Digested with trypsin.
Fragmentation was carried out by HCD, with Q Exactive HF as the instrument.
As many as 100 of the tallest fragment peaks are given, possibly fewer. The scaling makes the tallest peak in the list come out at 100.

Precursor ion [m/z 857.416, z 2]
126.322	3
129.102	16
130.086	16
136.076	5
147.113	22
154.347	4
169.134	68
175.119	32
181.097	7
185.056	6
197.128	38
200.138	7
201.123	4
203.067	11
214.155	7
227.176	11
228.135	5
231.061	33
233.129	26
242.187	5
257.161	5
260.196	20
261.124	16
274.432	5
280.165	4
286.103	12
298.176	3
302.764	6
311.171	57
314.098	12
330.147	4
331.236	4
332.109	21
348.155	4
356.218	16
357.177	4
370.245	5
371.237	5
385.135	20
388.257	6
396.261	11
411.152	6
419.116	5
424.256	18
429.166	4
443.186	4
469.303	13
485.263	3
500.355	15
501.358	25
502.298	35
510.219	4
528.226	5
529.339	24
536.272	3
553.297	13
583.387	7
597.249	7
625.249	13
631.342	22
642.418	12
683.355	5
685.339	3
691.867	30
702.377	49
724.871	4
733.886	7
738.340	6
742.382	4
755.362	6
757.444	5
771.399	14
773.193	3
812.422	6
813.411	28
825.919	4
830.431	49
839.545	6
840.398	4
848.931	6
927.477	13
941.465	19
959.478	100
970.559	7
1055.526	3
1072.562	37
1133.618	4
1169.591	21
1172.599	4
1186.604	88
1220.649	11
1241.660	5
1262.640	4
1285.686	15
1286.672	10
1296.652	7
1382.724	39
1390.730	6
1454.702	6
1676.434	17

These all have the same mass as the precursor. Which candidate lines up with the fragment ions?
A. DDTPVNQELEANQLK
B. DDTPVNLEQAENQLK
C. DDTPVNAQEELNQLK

B (DDTPVNLEQAENQLK).

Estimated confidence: very high
Labelled peaks: 959.478 [y8] | 1186.604 [y10] | 169.134 [internal PV-CO] | 311.171 [internal PVN] | 702.377 [y6] | 830.431 [y7] | 1382.724 [y12] | 197.128 [internal PV] | 1072.562 [y9] | 502.298 [y4] | 231.061 [b2] | 691.867 [y12++] | 813.411 [y7-NH3] | 631.342 [y5] | 147.113 [y1] | 1169.591 [y10-NH3] | 332.109 [b3] | 260.196 [y2] | 941.465 [y8-H2O] | 424.256 [internal PVNL] | 129.102 [y1-H2O] | 130.086 [y1-NH3] | 1285.686 [y11] | 625.249 [b6-NH3] | 553.297 [internal PVNLE] | 314.098 [b3-H2O] | 203.067 [a2] | 733.886 [y13-NH3++] | 200.138 [internal NL-CO] | 411.152 [b4-H2O] | 755.362 [b7] | 388.257 [y3] | 812.422 [y7-H2O] | 528.226 [b5] | 228.135 [internal NL] | 683.355 [y12-NH3++] | 370.245 [y3-H2O] | 242.187 [y2-H2O] | 357.177 [internal NLE] | 429.166 [b4] | 443.186 [internal QAEN] | 742.382 [y13++] | 510.219 [b5-H2O] | 280.165 [internal TPV-H2O] | 1055.526 [y9-NH3] | 298.176 [internal TPV]